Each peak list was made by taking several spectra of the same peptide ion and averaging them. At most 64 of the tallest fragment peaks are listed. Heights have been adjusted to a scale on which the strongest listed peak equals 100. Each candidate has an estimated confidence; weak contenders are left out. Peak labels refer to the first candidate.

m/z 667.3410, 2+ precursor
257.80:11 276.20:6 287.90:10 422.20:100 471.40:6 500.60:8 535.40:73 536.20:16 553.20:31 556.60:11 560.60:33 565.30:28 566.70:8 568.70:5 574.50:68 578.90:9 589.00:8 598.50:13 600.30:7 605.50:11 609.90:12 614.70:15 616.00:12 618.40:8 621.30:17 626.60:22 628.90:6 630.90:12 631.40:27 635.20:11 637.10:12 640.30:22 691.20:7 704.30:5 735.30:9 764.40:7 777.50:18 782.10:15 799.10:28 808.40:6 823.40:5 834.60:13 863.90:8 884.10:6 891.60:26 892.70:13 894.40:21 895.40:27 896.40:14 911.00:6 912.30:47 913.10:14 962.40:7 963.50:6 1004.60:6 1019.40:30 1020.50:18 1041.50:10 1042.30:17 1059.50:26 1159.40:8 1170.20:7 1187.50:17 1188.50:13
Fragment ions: 422.20 [y(3)], 535.40 [y(4)], 574.50 [y(9)(2+)], 609.90 [y(10)(2+)], 631.40 [y(5)-17], 777.50 [y(6)], 891.60 [y(7)], 892.70 [y(7) M+1], 894.40 [b(8)-18], 895.40 [b(8)-17], 896.40 [b(8)-17 M+1], 912.30 [b(8)], 1019.40 [y(8)], 1020.50 [y(8) M+1], 1041.50 [b(9)-18], 1059.50 [b(9)], 1187.50 [b(10)], 1188.50 [b(10) M+1]
Proposed sequence: DAQQNELLFQK
Reliability: 99%
Modifications: none
Molecular formula: C58H92N16O20
Calculated mass: 1332.6674 Da
Matched intensity: 51%
Species: Schizosaccharomyces pombe

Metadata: The analysed material came from Schizosaccharomyces pombe. Note that fragmentation was by CID. Fragment tolerance: 0.5 m/z.